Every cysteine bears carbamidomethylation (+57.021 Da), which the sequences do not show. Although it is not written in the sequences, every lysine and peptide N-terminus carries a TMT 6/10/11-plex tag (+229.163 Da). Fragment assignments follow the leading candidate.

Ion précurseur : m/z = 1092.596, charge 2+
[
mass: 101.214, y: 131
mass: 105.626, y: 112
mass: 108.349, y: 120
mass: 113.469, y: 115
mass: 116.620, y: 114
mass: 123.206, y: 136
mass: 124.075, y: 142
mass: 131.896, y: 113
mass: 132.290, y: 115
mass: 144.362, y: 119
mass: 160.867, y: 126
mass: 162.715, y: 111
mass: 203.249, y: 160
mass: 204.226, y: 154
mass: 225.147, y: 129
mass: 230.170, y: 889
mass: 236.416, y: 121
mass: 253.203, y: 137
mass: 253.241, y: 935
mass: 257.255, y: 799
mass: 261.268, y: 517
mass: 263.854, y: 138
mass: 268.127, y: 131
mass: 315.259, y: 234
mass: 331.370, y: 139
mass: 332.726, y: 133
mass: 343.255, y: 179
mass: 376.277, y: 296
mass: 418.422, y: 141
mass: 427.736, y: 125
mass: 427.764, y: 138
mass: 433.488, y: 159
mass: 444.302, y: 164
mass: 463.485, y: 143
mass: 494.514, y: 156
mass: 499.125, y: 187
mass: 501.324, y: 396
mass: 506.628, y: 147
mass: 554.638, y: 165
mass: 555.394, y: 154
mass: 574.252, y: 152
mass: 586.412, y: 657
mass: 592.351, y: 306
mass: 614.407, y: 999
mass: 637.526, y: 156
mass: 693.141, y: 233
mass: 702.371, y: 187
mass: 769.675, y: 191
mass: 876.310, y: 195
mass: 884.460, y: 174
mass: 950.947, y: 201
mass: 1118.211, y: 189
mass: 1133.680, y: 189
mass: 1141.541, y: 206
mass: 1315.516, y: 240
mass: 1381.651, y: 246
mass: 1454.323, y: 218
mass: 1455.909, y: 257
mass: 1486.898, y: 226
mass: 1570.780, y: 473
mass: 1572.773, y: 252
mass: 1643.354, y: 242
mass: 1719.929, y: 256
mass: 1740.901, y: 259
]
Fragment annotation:
tag ion 230.170
a1+ 315.259
b1+ 343.255
y1+ 376.277
b2+ 444.302
b3+ 501.324
internal PFEAE 574.252
a4+ 586.412
y3+ 592.351
b4+ 614.407
y5+ 884.460
y11+ 1570.780
y13+ 1740.901
Best match: ITGLPFEAELYESEK
Match probability: 0.99
Modifications: only the fixed ones
Elemental formula: C95[13C]8H160N18[15N]2O31
Backbone bonds with an ion: 7 of 14
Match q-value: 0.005
Protein: Peptidase M24 domain-containing protein (MGAL_10B088931, A0A8B6DFV3)
Residues: 331-345
Protein's organism: Mytilus galloprovincialis
Stretches of unproven order: P5-L10, Y11-E12, S13-E14

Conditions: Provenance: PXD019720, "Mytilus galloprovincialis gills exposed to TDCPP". Source species: Mytilus galloprovincialis. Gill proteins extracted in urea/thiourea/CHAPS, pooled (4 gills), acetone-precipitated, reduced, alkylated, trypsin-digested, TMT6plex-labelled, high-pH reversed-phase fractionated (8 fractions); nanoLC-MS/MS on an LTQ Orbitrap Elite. Sample details: run type: fraction series; material: gills; mixed conditions: control, solvent control (acetone) and TDCPP 10 µg/L at 7 and 28 days; extract: high pH reversed-phase peptide fraction; fraction: fraction 4. The proteins were cleaved with trypsin. Source instrument: LTQ Orbitrap Elite.